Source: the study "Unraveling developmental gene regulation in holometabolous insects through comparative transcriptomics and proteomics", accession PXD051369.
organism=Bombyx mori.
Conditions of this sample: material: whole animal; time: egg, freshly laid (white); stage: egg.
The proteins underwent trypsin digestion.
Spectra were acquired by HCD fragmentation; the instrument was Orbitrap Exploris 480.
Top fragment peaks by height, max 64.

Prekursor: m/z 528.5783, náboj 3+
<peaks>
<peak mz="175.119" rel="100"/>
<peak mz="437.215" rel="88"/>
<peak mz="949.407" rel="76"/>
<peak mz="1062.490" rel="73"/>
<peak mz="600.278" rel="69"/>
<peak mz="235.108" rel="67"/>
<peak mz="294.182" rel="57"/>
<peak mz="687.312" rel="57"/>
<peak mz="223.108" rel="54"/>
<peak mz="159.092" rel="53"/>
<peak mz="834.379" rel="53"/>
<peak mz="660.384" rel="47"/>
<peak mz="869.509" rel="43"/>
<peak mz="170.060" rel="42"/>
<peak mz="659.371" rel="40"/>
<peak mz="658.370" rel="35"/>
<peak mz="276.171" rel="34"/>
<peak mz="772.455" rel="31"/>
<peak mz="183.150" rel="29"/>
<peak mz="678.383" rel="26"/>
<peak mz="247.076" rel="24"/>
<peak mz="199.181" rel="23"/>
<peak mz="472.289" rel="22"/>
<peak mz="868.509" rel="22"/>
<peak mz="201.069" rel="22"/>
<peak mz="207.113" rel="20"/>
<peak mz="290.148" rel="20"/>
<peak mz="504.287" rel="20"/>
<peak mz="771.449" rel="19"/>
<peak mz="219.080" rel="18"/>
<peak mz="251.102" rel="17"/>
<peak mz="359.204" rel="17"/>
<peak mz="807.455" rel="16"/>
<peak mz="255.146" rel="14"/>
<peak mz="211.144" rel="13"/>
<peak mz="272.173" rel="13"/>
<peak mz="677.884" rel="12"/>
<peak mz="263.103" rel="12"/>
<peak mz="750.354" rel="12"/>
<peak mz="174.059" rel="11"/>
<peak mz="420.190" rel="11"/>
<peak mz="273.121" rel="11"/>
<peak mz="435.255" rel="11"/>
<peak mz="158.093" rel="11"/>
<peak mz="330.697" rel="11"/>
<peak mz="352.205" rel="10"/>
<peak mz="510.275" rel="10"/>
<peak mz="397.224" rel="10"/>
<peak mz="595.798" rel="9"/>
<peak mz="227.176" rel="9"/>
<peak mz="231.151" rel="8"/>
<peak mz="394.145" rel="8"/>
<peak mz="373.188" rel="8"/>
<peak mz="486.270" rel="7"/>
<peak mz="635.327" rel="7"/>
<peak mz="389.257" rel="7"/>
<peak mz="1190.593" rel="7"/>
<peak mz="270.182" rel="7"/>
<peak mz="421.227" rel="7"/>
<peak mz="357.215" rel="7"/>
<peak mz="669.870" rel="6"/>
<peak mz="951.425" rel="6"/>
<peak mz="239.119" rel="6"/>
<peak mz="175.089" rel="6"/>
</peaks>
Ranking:
- MDFKIDFSYFDR [99%]
PTMs: none
Formula: C74H102N16O21S
Calculated monoisotopic mass: 1582.7126 Da
Explained intensity: 55%
Neutral mass: 1582.713 Da
Annotated peaks: 158.093 = y1-NH3, 175.119 = y1, 207.113 = internal FS-CO, 219.080 = a2, 223.108 = internal SY-CO, 235.108 = internal FS, 247.076 = b2, 251.102 = internal SY, 263.103 = internal DF, 273.121 = y2-NH3, 276.171 = internal FK, 290.148 = y2, 357.215 = internal KID, 389.257 = internal FKI, 394.145 = b3, 420.190 = y3-NH3, 437.215 = y3, 504.287 = internal DFKI, 595.798 = y9(2+), 600.278 = y4, 635.327 = b5, 687.312 = y5, 750.354 = b6, 834.379 = y6, 949.407 = y7, 1062.490 = y8, 1190.593 = y9